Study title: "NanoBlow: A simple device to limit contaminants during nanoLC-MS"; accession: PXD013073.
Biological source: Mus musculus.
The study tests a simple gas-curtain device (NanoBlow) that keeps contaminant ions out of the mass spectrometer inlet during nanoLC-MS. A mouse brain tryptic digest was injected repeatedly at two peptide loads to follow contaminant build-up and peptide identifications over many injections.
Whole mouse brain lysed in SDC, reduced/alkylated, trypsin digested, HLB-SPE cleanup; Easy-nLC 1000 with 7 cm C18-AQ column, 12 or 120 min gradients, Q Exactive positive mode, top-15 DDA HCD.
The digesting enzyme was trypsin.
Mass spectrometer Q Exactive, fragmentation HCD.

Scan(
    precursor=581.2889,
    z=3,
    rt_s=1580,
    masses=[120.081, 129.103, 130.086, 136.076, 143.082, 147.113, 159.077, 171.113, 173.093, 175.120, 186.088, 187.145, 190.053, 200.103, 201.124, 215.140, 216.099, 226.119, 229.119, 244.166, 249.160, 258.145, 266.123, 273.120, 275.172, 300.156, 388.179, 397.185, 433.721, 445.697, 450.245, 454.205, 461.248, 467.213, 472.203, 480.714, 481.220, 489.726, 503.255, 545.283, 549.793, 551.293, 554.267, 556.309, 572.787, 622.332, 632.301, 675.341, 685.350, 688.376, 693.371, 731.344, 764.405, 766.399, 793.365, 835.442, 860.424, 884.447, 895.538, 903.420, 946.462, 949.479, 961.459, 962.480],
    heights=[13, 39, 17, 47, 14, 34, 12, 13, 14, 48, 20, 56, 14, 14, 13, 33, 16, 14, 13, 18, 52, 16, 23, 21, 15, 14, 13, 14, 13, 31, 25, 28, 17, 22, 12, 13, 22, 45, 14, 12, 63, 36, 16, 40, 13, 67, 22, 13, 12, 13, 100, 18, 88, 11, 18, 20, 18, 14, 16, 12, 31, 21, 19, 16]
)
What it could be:
1. TGSQHGPQNAAAATFQR, almost certain
Intensity explained: 39% | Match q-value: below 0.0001 | Order not fixed by the main ion series: T1-G2, S3-Q8, F15-Q16
Marked peaks: y6 693.371, y7 764.405, y5 622.332, y1 175.120, b10²⁺ 489.726, y4 551.293, b9-NH3²⁺ 445.697, b9²⁺ 454.205, y3 450.245, internal GSQ 273.120, y9 949.479, y8 835.442, b8 793.365, b8²⁺ 397.185, b10-H2O²⁺ 480.714, imm(F) 120.081, b8-H2O²⁺ 388.179, b2 159.077